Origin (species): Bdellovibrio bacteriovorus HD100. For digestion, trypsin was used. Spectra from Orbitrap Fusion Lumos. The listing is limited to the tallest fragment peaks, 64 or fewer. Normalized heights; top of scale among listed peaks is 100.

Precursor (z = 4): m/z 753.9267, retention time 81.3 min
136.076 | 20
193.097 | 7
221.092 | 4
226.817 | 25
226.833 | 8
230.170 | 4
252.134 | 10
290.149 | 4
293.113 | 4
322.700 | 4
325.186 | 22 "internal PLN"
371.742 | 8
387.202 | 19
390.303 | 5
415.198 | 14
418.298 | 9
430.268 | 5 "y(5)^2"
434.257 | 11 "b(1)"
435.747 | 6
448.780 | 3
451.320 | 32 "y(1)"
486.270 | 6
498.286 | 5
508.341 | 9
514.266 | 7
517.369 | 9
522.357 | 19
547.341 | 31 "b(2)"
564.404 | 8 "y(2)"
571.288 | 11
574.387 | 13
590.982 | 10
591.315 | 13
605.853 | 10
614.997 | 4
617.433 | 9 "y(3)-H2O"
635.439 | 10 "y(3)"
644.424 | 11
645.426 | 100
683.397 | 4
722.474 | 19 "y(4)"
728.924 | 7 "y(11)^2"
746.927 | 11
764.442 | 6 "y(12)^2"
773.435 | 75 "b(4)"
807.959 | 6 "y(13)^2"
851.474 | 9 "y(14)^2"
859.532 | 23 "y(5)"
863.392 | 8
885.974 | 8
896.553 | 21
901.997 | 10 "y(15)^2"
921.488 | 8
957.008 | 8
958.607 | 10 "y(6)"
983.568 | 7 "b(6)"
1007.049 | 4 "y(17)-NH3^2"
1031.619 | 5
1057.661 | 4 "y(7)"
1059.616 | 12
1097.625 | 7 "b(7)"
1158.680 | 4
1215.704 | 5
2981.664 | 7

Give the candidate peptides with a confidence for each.
(+304.21)-ELPEPLNLTSSAGNEVVVHSALK(+304.21) 99%

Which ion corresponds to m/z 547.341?
That peak, m/z 547.341, is b(2): the first 2 residues (EL), charge 1+.

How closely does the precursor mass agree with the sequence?
Compared with the calculated m/z (753.9270), the error amounts to -0.4 ppm.